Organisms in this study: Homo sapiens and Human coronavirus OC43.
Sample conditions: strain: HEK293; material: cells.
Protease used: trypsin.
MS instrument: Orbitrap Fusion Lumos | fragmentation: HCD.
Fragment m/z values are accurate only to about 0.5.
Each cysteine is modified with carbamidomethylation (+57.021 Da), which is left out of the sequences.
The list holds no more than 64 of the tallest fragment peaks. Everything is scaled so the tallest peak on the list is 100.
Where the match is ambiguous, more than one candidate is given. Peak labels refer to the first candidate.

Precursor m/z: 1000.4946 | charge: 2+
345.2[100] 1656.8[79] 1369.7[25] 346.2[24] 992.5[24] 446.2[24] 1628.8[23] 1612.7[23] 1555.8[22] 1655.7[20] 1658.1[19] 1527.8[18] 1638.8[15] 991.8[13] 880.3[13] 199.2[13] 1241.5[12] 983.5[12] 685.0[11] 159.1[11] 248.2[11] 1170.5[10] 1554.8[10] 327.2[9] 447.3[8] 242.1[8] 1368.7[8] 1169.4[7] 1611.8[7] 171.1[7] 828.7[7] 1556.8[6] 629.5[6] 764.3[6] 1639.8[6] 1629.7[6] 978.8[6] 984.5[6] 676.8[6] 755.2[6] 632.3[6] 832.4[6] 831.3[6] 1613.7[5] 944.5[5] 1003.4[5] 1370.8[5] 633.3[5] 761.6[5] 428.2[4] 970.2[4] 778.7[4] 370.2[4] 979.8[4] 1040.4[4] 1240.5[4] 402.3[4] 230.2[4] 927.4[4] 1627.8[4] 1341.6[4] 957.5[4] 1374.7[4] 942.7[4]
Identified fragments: 248.2 y2+ +TK | 345.2 y3+ +P | 446.2 y4+ +T | 632.3 y5+ +W | 831.3 y7+ +AQ | 880.3 y14++ | 242.1 b2+ +LQ | 370.2 b3+ +Q | 755.2 b6+ +QEQ | 1040.4 b8+ +RE | 1169.4 b9+ +E | 1240.5 b10+ +A | 1368.7 b11+ +Q | 685.0 b11++ | 1554.8 b12+ +W | 1655.7 b13+ +T | 230.2 y2-H2O+ | 327.2 y3-H2O+ | 428.2 y4-H2O+ | 1612.7 y13-H2O+ | 1638.8 b13-NH3+ | 1627.8 a13+ | 991.8 prec-H2O++ | 992.5 prec-NH3++ | 159.1 immonium W | 447.3 y4+ M+1 | 1639.8 b13-NH3+ M+1
Putative peptide: LQQQEQREEAQWTPTK
Est. probability: 99%
Also possible: none found
Chemical formula: C85H134N26O30
Matched intensity: 48%
Cleavages seen: 10 of 15
Taxon: Homo sapiens